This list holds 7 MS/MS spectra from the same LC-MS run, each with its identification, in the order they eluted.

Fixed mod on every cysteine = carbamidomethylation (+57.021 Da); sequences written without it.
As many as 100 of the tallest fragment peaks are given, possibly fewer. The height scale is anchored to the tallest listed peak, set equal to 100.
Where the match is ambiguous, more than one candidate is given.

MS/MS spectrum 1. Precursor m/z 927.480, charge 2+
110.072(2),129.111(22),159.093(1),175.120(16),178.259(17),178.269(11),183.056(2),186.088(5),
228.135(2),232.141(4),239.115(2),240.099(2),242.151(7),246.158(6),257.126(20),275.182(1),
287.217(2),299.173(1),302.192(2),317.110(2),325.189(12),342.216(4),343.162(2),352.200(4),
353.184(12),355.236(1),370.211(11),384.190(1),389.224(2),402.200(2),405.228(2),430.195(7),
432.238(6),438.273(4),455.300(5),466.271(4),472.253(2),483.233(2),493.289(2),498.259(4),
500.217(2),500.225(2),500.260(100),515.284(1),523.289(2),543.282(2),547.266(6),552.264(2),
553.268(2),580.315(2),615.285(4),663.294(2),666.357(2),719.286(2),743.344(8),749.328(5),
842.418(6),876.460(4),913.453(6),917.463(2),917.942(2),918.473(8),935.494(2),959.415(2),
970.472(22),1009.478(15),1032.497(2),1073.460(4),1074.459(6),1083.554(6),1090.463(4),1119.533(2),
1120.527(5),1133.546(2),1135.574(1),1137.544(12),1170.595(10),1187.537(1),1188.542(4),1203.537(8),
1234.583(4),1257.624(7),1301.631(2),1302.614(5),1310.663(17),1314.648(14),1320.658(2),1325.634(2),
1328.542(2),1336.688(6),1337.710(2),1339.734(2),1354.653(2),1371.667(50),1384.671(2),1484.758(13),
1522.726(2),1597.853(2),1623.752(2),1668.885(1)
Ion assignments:
m/z 175.120: y1
m/z 232.141: y2
m/z 500.260: y5
m/z 615.285: y6
m/z 743.344: y7
m/z 842.418: y8
m/z 913.453: y9
m/z 970.472: y10
m/z 1083.554: y11
m/z 1170.595: y12
m/z 1257.624: y13
m/z 1314.648: y14
m/z 1371.667: y15
m/z 1484.758: y16
m/z 1597.853: y17
m/z 1668.885: y18
m/z 186.088: b2
m/z 257.126: b3
m/z 370.211: b4
m/z 483.233: y5-17
m/z 1354.653: y15-17
m/z 239.115: b3-18
m/z 240.099: b3-17
m/z 352.200: b4-18
m/z 353.184: b4-17
m/z 466.271: b5-17
m/z 523.289: b6-17
m/z 580.315: b7-17
m/z 666.357: b8-18
m/z 1336.688: b15-18
m/z 342.216: a4
m/z 918.473: prec-18^2
m/z 228.135: VQ internal
m/z 242.151: GAL internal
m/z 299.173: AVQ internal
m/z 343.162: VQD internal
m/z 355.236: GALL internal
Possible peptides: {"QGALLGGSSLGAVQDPGNGR": 0.99}
Calculated monoisotopic mass: 1852.9391 Da; Protein's organism: Rhizobium etli

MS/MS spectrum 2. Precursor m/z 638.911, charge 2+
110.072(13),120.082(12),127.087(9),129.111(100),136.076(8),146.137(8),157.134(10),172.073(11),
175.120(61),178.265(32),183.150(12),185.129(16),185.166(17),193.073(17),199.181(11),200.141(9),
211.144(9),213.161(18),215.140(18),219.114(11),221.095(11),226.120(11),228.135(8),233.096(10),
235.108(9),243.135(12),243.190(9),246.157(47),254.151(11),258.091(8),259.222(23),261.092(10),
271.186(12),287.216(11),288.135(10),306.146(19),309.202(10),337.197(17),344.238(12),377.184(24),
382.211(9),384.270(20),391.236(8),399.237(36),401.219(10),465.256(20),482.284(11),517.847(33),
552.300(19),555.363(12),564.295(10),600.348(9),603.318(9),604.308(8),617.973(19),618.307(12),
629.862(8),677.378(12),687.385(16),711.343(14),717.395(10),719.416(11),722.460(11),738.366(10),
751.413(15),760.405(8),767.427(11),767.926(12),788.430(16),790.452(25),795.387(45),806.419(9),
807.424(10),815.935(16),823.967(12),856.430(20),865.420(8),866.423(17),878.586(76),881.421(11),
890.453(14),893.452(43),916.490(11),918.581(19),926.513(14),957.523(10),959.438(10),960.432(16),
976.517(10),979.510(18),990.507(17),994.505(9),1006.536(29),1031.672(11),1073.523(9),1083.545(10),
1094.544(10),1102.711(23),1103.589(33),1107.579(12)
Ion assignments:
m/z 175.120: y1
m/z 246.157: y2
m/z 555.363: y5
m/z 878.586: y8
m/z 517.847: y9^2
m/z 243.135: b2
m/z 399.237: b3
m/z 722.460: b6
m/z 918.581: b8
m/z 1031.672: b9
m/z 1102.711: b10
m/z 382.211: b3-17
m/z 215.140: a2
Possible peptides: {"LERPLLPVLAR": 0.99}
Calculated monoisotopic mass: 1275.8027 Da; Protein's organism: Rhizobium etli

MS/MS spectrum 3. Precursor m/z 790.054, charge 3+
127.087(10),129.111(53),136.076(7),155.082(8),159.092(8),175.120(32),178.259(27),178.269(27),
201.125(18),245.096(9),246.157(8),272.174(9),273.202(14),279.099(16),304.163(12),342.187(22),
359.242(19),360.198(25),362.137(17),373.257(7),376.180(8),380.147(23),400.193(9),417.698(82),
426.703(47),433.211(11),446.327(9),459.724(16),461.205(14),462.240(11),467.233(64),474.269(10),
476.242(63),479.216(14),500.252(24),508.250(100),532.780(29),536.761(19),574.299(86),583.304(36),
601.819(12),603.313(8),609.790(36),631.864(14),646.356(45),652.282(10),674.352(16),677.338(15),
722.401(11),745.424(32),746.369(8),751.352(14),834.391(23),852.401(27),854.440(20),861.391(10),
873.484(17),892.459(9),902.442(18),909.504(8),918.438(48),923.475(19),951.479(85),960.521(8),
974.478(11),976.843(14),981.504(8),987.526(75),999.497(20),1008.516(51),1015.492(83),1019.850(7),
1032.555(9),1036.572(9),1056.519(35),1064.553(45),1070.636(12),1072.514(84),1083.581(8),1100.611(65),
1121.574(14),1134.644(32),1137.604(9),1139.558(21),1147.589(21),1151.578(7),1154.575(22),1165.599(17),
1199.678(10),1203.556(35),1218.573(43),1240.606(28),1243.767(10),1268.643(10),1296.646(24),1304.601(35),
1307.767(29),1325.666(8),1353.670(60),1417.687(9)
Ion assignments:
m/z 175.120: y1
m/z 359.242: y3
m/z 474.269: y4
m/z 603.313: y5
m/z 674.352: y6
m/z 918.438: y8
m/z 459.724: y8^2
m/z 1015.492: y9
m/z 508.250: y9^2
m/z 1072.514: y10
m/z 536.761: y10^2
m/z 1203.556: y11
m/z 1304.601: y12
m/z 1417.687: y13
m/z 652.282: b6
m/z 751.352: b7
m/z 376.180: b7^2
m/z 852.401: b8
m/z 426.703: b8^2
m/z 476.242: b9^2
m/z 1064.553: b10
m/z 532.780: b10^2
m/z 1165.599: b11
m/z 583.304: b11^2
m/z 1296.646: b12
m/z 1353.670: b13
m/z 677.338: b13^2
m/z 854.440: y8-64
m/z 1008.516: y10-64
m/z 1139.558: y11-64
m/z 1240.606: y12-64
m/z 834.391: b8-18
m/z 417.698: b8-18^2
m/z 467.233: b9-18^2
m/z 1147.589: b11-18
m/z 574.299: b11-18^2
m/z 1137.604: a11
m/z 1268.643: a12
m/z 1325.666: a13
m/z 127.087: GP-28 internal
m/z 155.082: GP internal
m/z 201.125: VT internal
m/z 245.096: PM[Oxidation] internal
Possible peptides: {"DRHGGEVTVLTMGPPM[Oxidation]AEDALR": 0.99}
Calculated monoisotopic mass: 2367.1311 Da; Protein's organism: Rhizobium etli

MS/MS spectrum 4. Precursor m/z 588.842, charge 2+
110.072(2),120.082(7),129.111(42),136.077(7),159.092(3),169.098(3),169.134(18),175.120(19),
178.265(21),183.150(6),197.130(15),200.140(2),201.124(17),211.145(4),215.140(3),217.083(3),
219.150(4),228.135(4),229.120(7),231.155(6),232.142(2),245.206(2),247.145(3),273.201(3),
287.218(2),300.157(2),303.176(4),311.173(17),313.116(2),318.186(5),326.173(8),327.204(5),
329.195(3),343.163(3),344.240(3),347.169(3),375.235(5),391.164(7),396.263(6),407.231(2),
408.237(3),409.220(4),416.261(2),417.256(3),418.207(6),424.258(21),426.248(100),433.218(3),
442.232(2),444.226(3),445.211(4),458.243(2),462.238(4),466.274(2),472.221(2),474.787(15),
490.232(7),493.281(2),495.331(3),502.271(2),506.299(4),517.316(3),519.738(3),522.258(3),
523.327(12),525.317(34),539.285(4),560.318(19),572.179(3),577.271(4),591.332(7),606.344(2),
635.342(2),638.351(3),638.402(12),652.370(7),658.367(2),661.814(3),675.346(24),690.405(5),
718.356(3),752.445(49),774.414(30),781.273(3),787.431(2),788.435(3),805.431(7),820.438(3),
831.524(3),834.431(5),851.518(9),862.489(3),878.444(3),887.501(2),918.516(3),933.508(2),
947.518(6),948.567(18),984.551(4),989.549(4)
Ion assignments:
m/z 175.120: y1
m/z 232.142: y2
m/z 329.195: y3
m/z 426.248: y4
m/z 525.317: y5
m/z 638.402: y6
m/z 752.445: y7
m/z 851.518: y8
m/z 948.567: y9
m/z 474.787: y9^2
m/z 229.120: b2
m/z 326.173: b3
m/z 539.285: b5
m/z 652.370: b6
m/z 408.237: y4-18
m/z 409.220: y4-17
m/z 466.274: y9-17^2
m/z 407.231: b4-18
m/z 522.258: b5-17
m/z 635.342: b6-17
m/z 984.551: b10-18
m/z 201.124: a2
m/z 169.134: PV-28 internal
m/z 183.150: LP-28 internal
m/z 197.130: PV internal
m/z 200.140: NL-28 internal
m/z 211.145: LP internal
m/z 228.135: NL internal
m/z 311.173: PVN internal
m/z 327.204: VNL internal
m/z 424.258: LPVN internal
m/z 523.327: PVNLV internal
Possible peptides: {"DLPVNLVPPGR": 0.99}
Calculated monoisotopic mass: 1175.6663 Da; Protein's organism: Rhizobium etli

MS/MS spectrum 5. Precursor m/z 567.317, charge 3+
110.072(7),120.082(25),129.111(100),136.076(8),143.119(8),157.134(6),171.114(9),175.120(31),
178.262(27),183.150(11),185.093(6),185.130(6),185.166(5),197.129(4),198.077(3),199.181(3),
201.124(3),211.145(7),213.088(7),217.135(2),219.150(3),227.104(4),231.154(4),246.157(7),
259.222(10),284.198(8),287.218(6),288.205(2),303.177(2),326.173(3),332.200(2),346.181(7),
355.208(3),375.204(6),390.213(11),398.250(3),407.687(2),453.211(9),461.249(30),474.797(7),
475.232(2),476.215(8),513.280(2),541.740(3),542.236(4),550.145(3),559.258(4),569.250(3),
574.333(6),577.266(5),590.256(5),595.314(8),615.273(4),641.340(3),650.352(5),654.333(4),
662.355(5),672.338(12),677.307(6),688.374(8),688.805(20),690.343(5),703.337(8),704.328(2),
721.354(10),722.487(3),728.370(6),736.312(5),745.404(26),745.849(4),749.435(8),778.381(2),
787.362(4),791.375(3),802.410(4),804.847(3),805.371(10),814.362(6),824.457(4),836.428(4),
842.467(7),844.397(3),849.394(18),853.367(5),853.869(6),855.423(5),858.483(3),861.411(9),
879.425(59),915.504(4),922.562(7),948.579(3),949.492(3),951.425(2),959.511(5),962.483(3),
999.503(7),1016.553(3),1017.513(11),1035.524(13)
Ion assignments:
m/z 175.120: y1
m/z 303.177: y2
m/z 390.213: y3
m/z 461.249: y4
m/z 574.333: y5
m/z 688.374: y6
m/z 745.404: y7
m/z 858.483: y8
m/z 915.504: y9
m/z 1016.553: y10
m/z 171.114: b2
m/z 284.198: b3
m/z 842.467: b9
m/z 728.370: y7-17
m/z 824.457: b9-18
m/z 143.119: a2
Possible peptides: {"VALLSAETGIGNIASQR": 0.99}
Calculated monoisotopic mass: 1698.9264 Da; Protein's organism: Rhizobium etli

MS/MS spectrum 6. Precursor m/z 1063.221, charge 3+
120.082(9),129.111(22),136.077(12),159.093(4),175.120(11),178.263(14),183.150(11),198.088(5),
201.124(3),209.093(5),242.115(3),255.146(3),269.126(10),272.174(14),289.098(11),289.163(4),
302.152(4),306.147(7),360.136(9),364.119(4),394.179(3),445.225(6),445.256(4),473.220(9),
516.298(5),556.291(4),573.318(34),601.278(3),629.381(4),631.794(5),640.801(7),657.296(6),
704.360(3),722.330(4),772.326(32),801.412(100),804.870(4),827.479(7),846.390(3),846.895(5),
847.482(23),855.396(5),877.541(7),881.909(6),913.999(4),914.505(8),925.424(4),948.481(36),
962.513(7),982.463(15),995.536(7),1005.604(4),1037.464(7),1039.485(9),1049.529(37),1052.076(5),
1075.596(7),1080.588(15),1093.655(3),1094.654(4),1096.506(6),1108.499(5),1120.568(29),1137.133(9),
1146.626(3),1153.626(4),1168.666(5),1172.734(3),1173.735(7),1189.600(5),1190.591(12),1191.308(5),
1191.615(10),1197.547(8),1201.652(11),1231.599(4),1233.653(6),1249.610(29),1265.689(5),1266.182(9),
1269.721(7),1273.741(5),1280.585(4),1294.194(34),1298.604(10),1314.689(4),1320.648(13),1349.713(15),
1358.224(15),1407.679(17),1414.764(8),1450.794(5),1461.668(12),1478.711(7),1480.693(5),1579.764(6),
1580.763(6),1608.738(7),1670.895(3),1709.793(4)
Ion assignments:
m/z 175.120: y1
m/z 847.482: y9
m/z 962.513: y10
m/z 1075.596: y11
m/z 1273.741: y13
m/z 1670.895: y18
m/z 913.999: y19^2
m/z 995.536: y20^2
m/z 1052.076: y21^2
m/z 1080.588: y22^2
m/z 1137.133: y23^2
m/z 1201.652: y24^2
m/z 1265.689: y25^2
m/z 1294.194: y26^2
m/z 1358.224: y27^2
m/z 1414.764: y28^2
m/z 289.098: b3
m/z 360.136: b4
m/z 473.220: b5
m/z 601.278: b6
m/z 1349.713: y27-17^2
m/z 1190.591: b24-18^2
m/z 445.225: a5
m/z 120.082: immonium F
m/z 136.077: immonium Y
m/z 914.505: y19^2 M+1
m/z 1266.182: y25^2 M+1
Possible peptides: {"AGCALQGQELGLYRPGAGDVVIDGLFGAGLGR": 0.99}
Calculated monoisotopic mass: 3186.6244 Da; Protein's organism: Rhizobium etli
Another precursor seems to contribute: VRGDNDDPLGGTTYFTASAEATFPMPGFPR, charge 3, m/z 1063.17; its peaks: y2 272.174, y5 573.318, b6 657.296, y6 704.360, b7 772.326, y7 801.412, y8 948.481, b9 982.463, b10 1039.485, y9 1049.529, b11 1096.506, y10 1120.568, y11 1249.610, b13 1298.604, y12 1320.648, y13 1407.679, b14 1461.668, y14 1478.711, y15 1579.764, b15 1608.738, b16 1709.793

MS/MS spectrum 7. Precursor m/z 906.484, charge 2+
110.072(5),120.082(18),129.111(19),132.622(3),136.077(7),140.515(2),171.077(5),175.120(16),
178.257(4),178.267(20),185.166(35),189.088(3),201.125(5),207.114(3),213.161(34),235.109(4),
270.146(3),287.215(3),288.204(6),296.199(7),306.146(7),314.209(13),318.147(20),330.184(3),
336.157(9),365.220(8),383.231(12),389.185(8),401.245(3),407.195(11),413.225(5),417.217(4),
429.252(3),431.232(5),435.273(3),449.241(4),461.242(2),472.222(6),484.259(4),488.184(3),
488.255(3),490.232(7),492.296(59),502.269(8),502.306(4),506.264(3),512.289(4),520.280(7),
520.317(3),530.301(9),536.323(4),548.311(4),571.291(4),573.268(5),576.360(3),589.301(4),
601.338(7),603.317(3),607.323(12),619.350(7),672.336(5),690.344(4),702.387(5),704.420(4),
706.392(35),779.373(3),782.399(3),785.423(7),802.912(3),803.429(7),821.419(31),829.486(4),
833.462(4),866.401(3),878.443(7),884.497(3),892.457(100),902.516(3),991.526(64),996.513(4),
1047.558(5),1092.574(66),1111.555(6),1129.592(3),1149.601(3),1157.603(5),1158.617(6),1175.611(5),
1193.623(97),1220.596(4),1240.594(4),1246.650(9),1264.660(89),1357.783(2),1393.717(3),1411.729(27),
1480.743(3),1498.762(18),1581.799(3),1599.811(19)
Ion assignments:
m/z 175.120: y1
m/z 288.204: y2
m/z 435.273: y3
m/z 492.296: y4
m/z 607.323: y5
m/z 706.392: y6
m/z 821.419: y7
m/z 892.457: y8
m/z 991.526: y9
m/z 1092.574: y10
m/z 1193.623: y11
m/z 1264.660: y12
m/z 1411.729: y13
m/z 1498.762: y14
m/z 1599.811: y15
m/z 213.161: b2
m/z 314.209: b3
m/z 401.245: b4
m/z 548.311: b5
m/z 619.350: b6
m/z 1175.611: y11-18
m/z 1246.650: y12-18
m/z 1393.717: y13-18
m/z 1480.743: y14-18
m/z 1581.799: y15-18
m/z 296.199: b3-18
m/z 383.231: b4-18
m/z 530.301: b5-18
m/z 601.338: b6-18
m/z 702.387: b7-18
m/z 803.429: b8-18
m/z 185.166: a2
m/z 520.317: a5
m/z 171.077: TS-18 internal
m/z 189.088: TS internal
m/z 201.125: VT internal
m/z 207.114: SF-28 internal
m/z 235.109: SF internal
m/z 306.146: SFA internal
m/z 318.147: TSF-18 internal
m/z 336.157: TSF internal
m/z 407.195: TSFA internal
m/z 120.082: immonium F
Possible peptides: {"LVTSFATTVADVDGFLR": 0.99}
Calculated monoisotopic mass: 1810.9465 Da; Protein's organism: Rhizobium etli

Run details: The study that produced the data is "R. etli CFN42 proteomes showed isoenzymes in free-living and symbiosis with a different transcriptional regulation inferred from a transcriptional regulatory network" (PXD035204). The sample is from Rhizobium etli CFN 42. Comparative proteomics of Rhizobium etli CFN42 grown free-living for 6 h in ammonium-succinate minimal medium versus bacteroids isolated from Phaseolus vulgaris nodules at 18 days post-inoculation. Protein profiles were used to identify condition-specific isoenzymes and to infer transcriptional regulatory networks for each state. Sample conditions: strain: CFN42; material: bacteroids from root nodules; setting: symbiosis with Phaseolus vulgaris; time: 18 days post-inoculation. The digesting enzyme was trypsin. Run on LTQ, fragmented with HCD.